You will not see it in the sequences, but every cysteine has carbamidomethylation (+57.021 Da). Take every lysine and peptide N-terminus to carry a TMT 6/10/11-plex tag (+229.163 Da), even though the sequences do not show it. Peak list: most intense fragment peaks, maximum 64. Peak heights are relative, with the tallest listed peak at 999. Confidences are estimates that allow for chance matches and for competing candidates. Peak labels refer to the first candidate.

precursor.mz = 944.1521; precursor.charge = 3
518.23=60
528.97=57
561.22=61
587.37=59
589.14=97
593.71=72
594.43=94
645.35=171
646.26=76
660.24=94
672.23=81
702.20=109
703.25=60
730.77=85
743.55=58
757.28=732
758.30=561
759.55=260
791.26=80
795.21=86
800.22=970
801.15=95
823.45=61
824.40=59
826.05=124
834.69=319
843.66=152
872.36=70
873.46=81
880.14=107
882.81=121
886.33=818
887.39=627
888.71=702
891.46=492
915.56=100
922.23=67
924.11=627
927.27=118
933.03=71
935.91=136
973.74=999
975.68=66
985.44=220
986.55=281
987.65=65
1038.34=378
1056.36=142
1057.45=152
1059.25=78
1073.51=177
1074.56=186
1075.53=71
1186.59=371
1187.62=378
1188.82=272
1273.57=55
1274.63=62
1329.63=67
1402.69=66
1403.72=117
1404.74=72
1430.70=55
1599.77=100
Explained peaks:
y5	561.22
b4	645.35
b4 isotope	646.26
y6	660.24
b12++	730.77
y7	757.28
b13++	795.21
b6	873.46
y8	886.33
y9	985.44
y10	1056.36
b8	1073.51
b9	1186.59
b10	1273.57
b11	1402.69
Peptide call: IQSSPMTVISEGEGEAVEPVDSIAR (99%)
Formula: C117[13C]4H201N30[15N]O44S
Calculated mass: 2829.4269 Da
Mass error: +2.7 ppm
Matched intensity: 24%
Cleavages seen: 14 of 24
Protein: NHS-like protein 1 (NHSL1, Q5SYE7)
Residues: 1521-1545
Species: Homo sapiens

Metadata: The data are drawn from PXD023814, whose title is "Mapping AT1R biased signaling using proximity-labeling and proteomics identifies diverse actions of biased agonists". Sampled organism(s): Homo sapiens. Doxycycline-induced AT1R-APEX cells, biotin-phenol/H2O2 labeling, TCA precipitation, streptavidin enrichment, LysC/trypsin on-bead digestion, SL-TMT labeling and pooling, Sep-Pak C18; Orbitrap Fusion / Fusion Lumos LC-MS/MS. Sample conditions: material: cells (streptavidin-enriched proximity-labeled proteins); genotype: doxycycline-inducible AT1R-APEX overexpression; extract: biotin-streptavidin enrichment; method: TMT multiplexed labeling, Orbitrap. Peptides were generated by digestion with trypsin. The data were collected using CID fragmentation. The fragment scans are low resolution (about ±0.5 m/z).